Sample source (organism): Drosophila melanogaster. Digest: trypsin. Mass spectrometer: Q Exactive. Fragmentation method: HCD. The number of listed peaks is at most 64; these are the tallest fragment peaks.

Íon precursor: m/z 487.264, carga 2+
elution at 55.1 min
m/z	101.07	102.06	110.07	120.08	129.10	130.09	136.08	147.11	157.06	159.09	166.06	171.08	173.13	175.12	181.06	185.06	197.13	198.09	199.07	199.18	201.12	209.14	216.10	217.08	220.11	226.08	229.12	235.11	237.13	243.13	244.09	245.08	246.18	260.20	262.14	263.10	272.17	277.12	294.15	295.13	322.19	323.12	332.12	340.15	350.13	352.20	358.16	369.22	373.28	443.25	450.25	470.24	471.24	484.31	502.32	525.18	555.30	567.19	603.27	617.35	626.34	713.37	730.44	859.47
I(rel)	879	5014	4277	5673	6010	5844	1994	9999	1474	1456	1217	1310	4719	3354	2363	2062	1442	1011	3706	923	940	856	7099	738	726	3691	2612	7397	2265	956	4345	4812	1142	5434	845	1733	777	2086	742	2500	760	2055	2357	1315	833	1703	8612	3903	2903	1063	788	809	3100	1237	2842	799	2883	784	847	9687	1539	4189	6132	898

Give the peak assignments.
[(147.11, "y_1"), (260.20, "y_2"), (373.28, "y_3"), (502.32, "y_4"), (617.35, "y_5"), (730.44, "y_6"), (244.09, "b_2"), (129.10, "y_1-H2O"), (130.09, "y_1-NH3"), (484.31, "y_4-H2O"), (226.08, "b_2-H2O"), (340.15, "b_3-NH3"), (216.10, "a_2"), (358.16, "internal EID"), (471.24, "internal IDEL"), (102.06, "E immonium")]

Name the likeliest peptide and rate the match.
NEIDELLK 0.99

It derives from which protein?
CG8326-PA (CG8326, B4F5J5), residues 149 to 156; it is shared, with other genes numbering 1.

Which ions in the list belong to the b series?
b2.